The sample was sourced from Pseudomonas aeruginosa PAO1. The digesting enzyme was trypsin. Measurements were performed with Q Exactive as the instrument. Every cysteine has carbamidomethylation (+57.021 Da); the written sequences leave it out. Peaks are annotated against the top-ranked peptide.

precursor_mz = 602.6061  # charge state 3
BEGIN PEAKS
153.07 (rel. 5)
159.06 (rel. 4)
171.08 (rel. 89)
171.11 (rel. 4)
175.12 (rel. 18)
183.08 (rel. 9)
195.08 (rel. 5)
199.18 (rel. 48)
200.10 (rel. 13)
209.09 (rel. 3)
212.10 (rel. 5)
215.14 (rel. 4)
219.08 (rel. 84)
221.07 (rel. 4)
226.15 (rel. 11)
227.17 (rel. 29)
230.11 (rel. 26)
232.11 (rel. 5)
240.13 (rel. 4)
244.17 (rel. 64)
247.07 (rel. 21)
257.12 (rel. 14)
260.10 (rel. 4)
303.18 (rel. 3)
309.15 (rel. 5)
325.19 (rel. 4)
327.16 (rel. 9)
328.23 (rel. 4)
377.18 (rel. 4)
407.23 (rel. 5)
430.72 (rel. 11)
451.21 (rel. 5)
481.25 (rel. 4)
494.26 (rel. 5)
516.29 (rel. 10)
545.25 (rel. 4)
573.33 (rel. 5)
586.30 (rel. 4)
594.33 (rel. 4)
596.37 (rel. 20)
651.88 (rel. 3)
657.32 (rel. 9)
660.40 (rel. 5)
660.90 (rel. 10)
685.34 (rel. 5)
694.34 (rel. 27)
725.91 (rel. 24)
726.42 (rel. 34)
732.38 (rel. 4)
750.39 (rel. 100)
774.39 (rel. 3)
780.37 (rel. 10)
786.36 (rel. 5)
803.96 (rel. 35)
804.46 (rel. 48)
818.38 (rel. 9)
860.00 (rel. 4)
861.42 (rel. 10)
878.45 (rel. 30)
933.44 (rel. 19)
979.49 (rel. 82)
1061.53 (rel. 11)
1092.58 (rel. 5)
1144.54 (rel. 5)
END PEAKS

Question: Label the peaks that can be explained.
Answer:
mz,ion
244.17,y2
407.23,y3
494.26,y4
657.32,y5
786.36,y6
933.44,y7
1061.53,y8
694.34,y11 2+
780.37,y13 2+
247.07,b2
226.15,y2-H2O
586.30,y9-H2O 2+
685.34,y11-H2O 2+
219.08,a2
309.15,int(PTQ-H2O)
327.16,int(PTQ)

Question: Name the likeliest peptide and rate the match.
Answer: DMGDPTQKFEYSYPK
ID confidence: confident
Not ruled out: none in contention
Another precursor seems to contribute: LLTQFSNNIR (2+), giving y1 175.12, b2 227.17, b3 328.23, y4 516.29, y6 750.39, y7 878.45, y8 979.49, y9 1092.58